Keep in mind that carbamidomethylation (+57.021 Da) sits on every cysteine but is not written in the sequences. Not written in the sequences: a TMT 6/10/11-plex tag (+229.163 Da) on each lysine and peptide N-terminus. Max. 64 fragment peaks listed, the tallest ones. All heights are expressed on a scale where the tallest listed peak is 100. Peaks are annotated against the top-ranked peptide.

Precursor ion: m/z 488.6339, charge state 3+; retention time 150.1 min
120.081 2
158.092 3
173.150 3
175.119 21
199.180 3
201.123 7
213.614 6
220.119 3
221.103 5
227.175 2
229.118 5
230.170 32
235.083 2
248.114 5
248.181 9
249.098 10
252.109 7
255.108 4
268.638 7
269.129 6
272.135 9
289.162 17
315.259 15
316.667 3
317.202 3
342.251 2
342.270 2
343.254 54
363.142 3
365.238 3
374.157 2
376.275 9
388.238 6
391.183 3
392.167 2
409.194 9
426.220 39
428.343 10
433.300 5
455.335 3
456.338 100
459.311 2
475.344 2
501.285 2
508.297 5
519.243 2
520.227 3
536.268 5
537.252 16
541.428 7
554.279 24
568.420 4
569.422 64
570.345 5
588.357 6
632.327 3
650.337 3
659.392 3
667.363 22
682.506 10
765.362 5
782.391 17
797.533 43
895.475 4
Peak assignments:
m/z 175.119: y1
m/z 289.162: y2
m/z 426.220: y3
m/z 213.614: y3++
m/z 554.279: y4
m/z 667.363: y5
m/z 782.391: y6
m/z 895.475: y7
m/z 343.254: b1
m/z 456.338: b2
m/z 569.422: b3
m/z 682.506: b4
m/z 797.533: b5
m/z 158.092: y1-NH3
m/z 272.135: y2-NH3
m/z 409.194: y3-NH3
m/z 536.268: y4-H2O
m/z 537.252: y4-NH3
m/z 269.129: y4-NH3++
m/z 650.337: y5-NH3
m/z 765.362: y6-NH3
m/z 315.259: a1
m/z 428.343: a2
m/z 541.428: a3
m/z 199.180: int. LL-CO
m/z 201.123: int. LD-CO
m/z 227.175: int. LL
m/z 229.118: int. LD
m/z 252.109: int. HN
m/z 230.170: whole tag
Likeliest peptide: LLLLDLQHNR, probability 99%
Formula: C63[13C]4H115N18[15N]O17
Calculated monoisotopic mass: 1462.8823 Da
Precursor error: -1.6 ppm
Share of listed intensity explained: 81%
Backbone bonds with an ion: 9 of 9
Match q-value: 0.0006
Protein's organism: Homo sapiens
Measured neutral mass: 1462.880 Da

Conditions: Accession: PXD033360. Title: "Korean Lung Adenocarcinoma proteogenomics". The origin of the sample is Homo sapiens. Sample details: material: lung tissue; clinical group: never-smoker lung adenocarcinoma without EGFR or ALK alteration; extract: tryptic peptides, high-pH reversed-phase fraction, global proteome; fraction: 4. The digesting enzyme was trypsin. The spectra come from Q Exactive, and fragmentation was by HCD.